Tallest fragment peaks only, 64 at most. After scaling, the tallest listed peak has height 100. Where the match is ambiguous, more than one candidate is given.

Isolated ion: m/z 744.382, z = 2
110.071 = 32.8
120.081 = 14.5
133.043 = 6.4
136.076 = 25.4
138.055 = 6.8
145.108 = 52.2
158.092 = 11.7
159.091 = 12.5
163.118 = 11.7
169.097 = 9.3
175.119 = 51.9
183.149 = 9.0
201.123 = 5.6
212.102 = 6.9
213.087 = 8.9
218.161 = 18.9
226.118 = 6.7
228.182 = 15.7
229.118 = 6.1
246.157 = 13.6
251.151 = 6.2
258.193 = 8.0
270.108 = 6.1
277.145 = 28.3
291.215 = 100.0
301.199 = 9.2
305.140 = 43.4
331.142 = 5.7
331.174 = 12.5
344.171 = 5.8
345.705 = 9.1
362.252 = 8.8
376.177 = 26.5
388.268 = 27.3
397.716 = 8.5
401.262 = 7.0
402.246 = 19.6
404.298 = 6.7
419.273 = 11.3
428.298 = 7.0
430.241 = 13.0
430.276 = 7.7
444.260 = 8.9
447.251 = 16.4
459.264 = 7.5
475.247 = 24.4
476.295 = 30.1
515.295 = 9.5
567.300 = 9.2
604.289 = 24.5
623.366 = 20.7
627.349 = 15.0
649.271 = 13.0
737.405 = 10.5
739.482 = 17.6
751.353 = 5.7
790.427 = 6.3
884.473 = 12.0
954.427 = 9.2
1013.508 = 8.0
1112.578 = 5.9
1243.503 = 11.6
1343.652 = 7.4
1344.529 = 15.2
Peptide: [+144.1021]-C[+57.0215]AVEFNFGQK[+144.1021] (prob. 99%)
Modifications: an iTRAQ 4-plex tag on the N-terminus, carbamidomethylation on C1 and an iTRAQ 4-plex tag on K10; Molecular formula: C61[13C]6H102N16[15N]2O18S; Theoretical neutral mass: 1486.7482 Da; Matched intensity: 49%; Cleavages seen: 9 of 9; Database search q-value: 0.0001; Protein match: Heterogeneous nuclear ribonucleoprotein U (Hnrnpu, Q8VEK3); Protein's organism: Mus musculus
Marked peaks: 120.081 (Imm-F), 133.043 (Imm-C(cam)), 145.108 (intact tag), 201.123 (internal-VE-CO), 229.118 (internal-VE), 277.145 (a1), 291.215 (y1), 305.140 (b1), 376.177 (b2), 401.262 (y2-H2O), 402.246 (y2-NH3), 419.273 (y2), 447.251 (a3), 459.264 (y3-NH3), 475.247 (b3), 476.295 (y3), 604.289 (b4), 623.366 (y4), 737.405 (y5), 751.353 (b5), 884.473 (y6), 1013.508 (y7), 1112.578 (y8)

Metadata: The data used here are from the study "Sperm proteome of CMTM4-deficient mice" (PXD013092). Species of origin: Mus musculus. Recorded for this sample: material: sperm; itraq mix: Cmtm4 knockout and wild type. Proteolytic enzyme: trypsin. The data come from Q Exactive.